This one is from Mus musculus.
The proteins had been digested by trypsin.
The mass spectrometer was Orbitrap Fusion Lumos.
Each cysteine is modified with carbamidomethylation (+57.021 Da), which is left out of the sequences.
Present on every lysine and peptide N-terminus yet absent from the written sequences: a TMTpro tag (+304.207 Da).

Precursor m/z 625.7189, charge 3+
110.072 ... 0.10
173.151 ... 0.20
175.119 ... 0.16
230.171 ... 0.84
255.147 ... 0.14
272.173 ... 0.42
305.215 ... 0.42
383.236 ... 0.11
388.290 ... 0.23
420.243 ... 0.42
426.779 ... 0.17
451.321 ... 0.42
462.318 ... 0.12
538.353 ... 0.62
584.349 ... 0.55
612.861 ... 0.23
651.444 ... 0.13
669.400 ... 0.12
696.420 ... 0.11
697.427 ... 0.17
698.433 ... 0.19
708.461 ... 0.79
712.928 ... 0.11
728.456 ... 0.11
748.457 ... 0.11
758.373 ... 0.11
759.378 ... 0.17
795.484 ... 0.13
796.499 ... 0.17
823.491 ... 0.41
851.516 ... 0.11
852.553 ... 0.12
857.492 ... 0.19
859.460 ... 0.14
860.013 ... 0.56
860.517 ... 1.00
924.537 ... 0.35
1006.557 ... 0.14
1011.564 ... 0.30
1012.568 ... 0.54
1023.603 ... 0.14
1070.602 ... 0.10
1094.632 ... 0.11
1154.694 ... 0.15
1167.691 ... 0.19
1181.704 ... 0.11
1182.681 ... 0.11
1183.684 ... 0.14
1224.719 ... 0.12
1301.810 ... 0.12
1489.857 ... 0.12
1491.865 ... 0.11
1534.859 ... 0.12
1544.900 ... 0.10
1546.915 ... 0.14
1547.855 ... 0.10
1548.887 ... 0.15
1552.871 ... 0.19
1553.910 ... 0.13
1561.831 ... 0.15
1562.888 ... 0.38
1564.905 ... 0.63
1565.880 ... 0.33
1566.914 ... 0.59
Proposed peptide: DKVTDGISK
Probability: 99%
Mods: only the fixed ones
Precursor error: +2.9 ppm
Matched intensity: 35%
Bonds covered: 8 of 8
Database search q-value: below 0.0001
Source protein: Microtubule-associated protein 2 (Map2, P20357)
Species: Mus musculus
Measured neutral mass: 1874.135 Da
Residues whose order the peaks leave open: none
Peak annotations:
| m/z | ion |
|---|---|
| 708.461 | y4 |
| 538.353 | y2 |
| 584.349 | b5^2 |
| 420.243 | b1 |
| 451.321 | y1 |
| 305.215 | tag ion |
| 823.491 | y5 |
| 924.537 | y6 |
| 612.861 | b6^2 |
| 1167.691 | b5 |
| 426.779 | b2^2 |
| 1023.603 | y7 |
| 651.444 | y3 |
| 669.400 | b7^2 |
| 852.553 | b2 |
| 1224.719 | b6 |
| 728.456 | y8^2 |
| 712.928 | b8^2 |
| 748.457 | int KVTD |